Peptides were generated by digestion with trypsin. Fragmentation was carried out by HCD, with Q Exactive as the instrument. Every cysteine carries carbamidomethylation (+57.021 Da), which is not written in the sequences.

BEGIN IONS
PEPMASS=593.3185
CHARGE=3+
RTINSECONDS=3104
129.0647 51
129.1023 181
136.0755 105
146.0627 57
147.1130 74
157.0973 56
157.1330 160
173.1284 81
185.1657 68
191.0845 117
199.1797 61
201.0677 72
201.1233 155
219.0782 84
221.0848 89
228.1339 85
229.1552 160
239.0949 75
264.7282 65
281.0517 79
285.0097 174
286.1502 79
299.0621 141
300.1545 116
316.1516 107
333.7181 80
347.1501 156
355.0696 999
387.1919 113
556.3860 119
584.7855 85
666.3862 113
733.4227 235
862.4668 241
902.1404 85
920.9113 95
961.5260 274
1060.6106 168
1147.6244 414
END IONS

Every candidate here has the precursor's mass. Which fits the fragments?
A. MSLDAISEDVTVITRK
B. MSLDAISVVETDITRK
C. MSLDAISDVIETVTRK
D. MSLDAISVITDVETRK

B
b and y ion matches: 5 for A, 8 for B, 6 for C and 6 for D.

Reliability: almost certain, 99%
Assignments:
- y1-H2O, 129.1023
- y1, 147.1130
- a2, 191.0845
- b2-H2O, 201.0677
- b2, 219.0782
- int. LDA, 300.1545
- int. SLD, 316.1516
- y12^2, 666.3862
- y6, 733.4227
- y7, 862.4668
- y8, 961.5260
- y9, 1060.6106
- y10, 1147.6244